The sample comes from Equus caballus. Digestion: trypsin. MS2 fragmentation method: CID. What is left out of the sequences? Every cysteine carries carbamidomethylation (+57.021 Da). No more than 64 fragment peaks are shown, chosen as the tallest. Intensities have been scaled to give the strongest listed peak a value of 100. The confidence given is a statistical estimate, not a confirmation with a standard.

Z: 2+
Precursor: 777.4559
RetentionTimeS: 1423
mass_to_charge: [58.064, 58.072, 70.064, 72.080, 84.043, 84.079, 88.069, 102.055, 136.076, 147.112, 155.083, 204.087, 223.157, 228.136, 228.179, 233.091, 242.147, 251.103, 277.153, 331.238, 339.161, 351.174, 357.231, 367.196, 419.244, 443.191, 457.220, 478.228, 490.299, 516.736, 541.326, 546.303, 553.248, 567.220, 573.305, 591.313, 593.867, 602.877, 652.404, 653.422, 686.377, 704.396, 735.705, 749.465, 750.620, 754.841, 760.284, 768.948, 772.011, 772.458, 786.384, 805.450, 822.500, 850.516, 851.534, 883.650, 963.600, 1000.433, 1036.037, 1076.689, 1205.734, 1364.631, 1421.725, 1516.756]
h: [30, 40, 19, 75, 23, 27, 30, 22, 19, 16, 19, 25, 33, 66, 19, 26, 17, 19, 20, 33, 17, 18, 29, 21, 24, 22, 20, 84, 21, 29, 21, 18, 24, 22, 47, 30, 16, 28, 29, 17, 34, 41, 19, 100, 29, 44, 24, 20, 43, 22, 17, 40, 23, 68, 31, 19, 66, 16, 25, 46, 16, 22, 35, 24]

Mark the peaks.
y1 at 147.112; y3 at 331.238; y6 at 652.404; y7 at 749.465; y8 at 850.516; y9 at 963.600; y10 at 1076.689; y11^2 at 602.877; b2 at 251.103; b4 at 478.228; b5 at 591.313; b6 at 704.396; b7 at 805.450; y11-H2O^2 at 593.867; b2-H2O at 233.091; b5-H2O at 573.305; b6-H2O at 686.377; p-NH3^2 at 768.948; internal VQ at 228.136; imm(P) at 70.064; imm(V) at 72.080; imm(Y) at 136.076

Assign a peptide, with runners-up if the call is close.
YSVQLLTPAHLLAK (confidence 0.99)